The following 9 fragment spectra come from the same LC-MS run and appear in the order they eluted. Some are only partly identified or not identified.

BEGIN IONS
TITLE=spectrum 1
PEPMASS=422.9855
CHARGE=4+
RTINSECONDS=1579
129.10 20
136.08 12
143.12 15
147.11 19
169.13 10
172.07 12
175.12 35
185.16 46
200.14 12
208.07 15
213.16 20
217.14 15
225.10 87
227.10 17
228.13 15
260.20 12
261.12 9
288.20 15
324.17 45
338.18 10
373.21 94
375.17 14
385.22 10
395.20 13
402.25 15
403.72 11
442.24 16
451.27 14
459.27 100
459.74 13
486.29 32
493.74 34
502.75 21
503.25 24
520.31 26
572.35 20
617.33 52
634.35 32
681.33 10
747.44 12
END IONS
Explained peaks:
  175.12 y1 +R
  288.20 y2 +I
  402.25 y3 +N
  459.27 y4 +G
  572.35 y5 +L
  225.10 b2 +SH
  324.17 b3 +V
  395.20 b7++
  502.75 b9++ +QS
  385.22 y3-NH3
  442.24 y4-NH3
  493.74 b9-H2O++
  172.07 GN internal
  185.16 VI-CO internal
  200.14 NI-CO internal
  213.16 VI internal
  228.13 NI internal
  503.25 b9++ iso1
Proposed peptide: SHVISQHQSLLGNIR, very strong
Formula: C72H121N25O22; Error: +0.6 ppm; Cleavages seen: 9 of 14; Order not shown by the fragments: S1-H2, I4-H7, Q8-S9

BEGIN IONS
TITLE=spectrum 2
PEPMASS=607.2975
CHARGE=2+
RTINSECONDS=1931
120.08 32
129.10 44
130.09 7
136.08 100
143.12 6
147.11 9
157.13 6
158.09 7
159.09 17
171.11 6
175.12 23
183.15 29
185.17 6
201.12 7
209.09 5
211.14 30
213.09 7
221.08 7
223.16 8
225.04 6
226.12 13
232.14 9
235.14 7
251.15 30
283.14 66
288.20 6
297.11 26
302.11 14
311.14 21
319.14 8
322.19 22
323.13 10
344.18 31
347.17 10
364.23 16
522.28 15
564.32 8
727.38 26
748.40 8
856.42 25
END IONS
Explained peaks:
  175.12 y1 +R
  322.19 y2 +F
  564.32 y4 +LE
  727.38 y5 +Y
  856.42 y6 +E
  158.09 y1-NH3
  120.08 imm F
  136.08 imm Y
Proposed peptide: NN[Deamidated]KEYLEFR, weak; alternatively N[Deamidated]NKEYLEFR, very weak
Too few site-determining ions to place the modification firmly.

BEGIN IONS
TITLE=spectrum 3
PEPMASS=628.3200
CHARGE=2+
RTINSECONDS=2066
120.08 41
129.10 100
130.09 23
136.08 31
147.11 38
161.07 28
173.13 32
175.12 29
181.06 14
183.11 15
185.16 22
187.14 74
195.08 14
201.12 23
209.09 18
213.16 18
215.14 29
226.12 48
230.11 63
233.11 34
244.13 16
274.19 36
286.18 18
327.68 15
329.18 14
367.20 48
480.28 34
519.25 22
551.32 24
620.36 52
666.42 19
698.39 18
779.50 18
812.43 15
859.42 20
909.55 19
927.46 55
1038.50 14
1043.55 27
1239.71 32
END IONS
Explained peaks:
  147.11 y1 +K
  927.46 y8
  230.11 b2 +TQ
  329.18 b3 +V
  129.10 y1-H2O
  130.09 y1-NH3
  120.08 imm F
Proposed peptide: TQVFFDSANVK, weak

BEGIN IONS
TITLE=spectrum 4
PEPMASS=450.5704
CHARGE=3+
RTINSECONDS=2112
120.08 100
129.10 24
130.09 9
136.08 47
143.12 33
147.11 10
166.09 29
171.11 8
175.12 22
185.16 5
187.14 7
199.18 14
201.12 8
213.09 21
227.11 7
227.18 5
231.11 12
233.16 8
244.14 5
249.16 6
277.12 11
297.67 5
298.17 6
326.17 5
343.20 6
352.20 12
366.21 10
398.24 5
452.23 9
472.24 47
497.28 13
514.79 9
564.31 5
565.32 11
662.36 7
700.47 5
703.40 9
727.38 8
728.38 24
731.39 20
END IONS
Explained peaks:
  166.09 y1 +F
  244.14 b2 +SR
  497.28 b5 +PGV
  297.67 b6++ +P
  731.39 b7 +H
  366.21 b7++
  472.24 b9++ +PD
  277.12 y2-NH3
  227.11 b2-NH3
  703.40 a7
  213.09 PD internal
  326.17 PDI internal
  120.08 imm F
Proposed peptide: SRPGVPHPDIQF, very strong
Formula: C61H92N18O17; Error: +0.4 ppm; Cleavages seen: 6 of 11; Order not shown by the fragments: S1-R2, P3-V5, P8-D9, I10-Q11

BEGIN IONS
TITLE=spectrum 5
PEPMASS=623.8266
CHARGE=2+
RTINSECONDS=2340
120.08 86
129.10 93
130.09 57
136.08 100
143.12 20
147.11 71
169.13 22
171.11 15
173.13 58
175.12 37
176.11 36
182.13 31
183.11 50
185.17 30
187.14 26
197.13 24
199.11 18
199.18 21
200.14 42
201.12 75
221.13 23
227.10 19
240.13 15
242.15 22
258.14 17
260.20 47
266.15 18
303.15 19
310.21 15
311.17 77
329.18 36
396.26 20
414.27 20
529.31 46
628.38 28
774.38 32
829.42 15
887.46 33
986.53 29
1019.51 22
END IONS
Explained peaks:
  175.12 y1 +R
  529.31 y5
  628.38 y6 +V
  1019.51 y9 +EFD
  200.14 a2
  329.18 a3
  240.13 IGS-H2O internal
  258.14 IGS internal
  310.21 VPI internal
  120.08 imm F
Proposed peptide: QVEFDVPIGSR, moderate

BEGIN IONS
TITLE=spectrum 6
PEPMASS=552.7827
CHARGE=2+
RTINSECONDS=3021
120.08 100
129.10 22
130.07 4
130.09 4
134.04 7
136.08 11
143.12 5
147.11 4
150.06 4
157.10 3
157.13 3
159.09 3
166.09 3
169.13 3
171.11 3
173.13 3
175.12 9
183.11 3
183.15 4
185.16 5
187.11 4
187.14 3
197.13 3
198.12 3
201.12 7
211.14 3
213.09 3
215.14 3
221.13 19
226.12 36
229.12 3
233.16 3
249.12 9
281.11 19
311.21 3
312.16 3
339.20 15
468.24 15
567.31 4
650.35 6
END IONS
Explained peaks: -
Proposed peptide: no confident match

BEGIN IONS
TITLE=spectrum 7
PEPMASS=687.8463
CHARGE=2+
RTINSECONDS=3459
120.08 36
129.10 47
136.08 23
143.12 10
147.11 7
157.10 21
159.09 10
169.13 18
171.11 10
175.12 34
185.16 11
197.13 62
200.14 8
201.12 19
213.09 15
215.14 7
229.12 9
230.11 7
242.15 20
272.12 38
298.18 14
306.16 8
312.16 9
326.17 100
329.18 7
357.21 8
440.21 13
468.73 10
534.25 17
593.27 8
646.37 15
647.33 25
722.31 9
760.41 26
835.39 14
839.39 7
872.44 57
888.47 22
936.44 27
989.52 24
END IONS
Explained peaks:
  175.12 y1 +R
  306.16 y2 +M
  839.39 y6
  936.44 y7 +P
  468.73 y7++
  197.13 b2 +[Delta:H(2)C(2)]-LG
  326.17 b3 +E
  872.44 y7-CH4SO
  169.13 a2
  298.18 a3
  159.09 imm W
Proposed peptide: [Delta:H(2)C(2)]-LGELPSWIM[Oxidation]MR, moderate

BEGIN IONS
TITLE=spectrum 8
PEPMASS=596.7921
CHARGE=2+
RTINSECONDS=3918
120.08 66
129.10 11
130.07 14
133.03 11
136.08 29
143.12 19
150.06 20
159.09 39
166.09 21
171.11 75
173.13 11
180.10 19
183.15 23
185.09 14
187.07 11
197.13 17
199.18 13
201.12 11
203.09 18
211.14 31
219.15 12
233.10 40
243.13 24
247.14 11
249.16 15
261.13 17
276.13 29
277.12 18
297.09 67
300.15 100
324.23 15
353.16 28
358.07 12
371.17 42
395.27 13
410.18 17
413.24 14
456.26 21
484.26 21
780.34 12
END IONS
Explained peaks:
  150.06 y1 +M
  297.09 y2 +M[Oxidation]
  410.18 y3 +I
  780.34 y6 +PSW
  171.11 b2 +LG
  300.15 b3 +E
  413.24 b4 +L
  233.10 y2-CH4SO
  143.12 a2
  353.16 PSW-H2O internal
  371.17 PSW internal
  159.09 imm W
Proposed peptide: LGELPSWIM[Oxidation]M, very strong
Formula: C54H85N11O15S2; Error: +2.4 ppm; Cleavages seen: 6 of 9; Order not shown by the fragments: L1-G2, P5-W7

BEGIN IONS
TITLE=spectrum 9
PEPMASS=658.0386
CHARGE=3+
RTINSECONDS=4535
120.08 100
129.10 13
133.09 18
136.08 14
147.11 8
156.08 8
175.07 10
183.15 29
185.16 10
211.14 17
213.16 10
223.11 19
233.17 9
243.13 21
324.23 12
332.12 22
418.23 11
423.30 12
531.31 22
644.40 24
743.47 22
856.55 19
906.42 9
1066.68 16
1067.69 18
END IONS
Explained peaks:
  147.11 y1 +K
  418.23 y4 +EAA
  531.31 y5 +I
  644.40 y6 +L
  743.47 y7 +V
  856.55 y8 +L
  1066.68 y10 +PL
  906.42 b8
  129.10 y1-H2O
  332.12 b3-H2O
  175.07 a2
  183.15 PL-CO internal
  185.16 LV-CO internal
  211.14 PL internal
  213.16 LV internal
  243.13 LE internal
  324.23 PLL internal
  423.30 VPLL internal
  120.08 imm F
  1067.69 y10 iso1
Proposed peptide: DSFLETNVPLLVLIEAAK, strong
Formula: C91H150N20O28; Error: +0.6 ppm; Cleavages seen: 7 of 17; Order not shown by the fragments: D1-V8, P9-L10, E15-A17

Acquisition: Material from Mus musculus was analysed. Experimental condition: material: kidney mitochondrial membranes; genotype: wild type; health: healthy; time: age 4-5 weeks. Digestion: trypsin. Instrument: Q Exactive HF, HCD.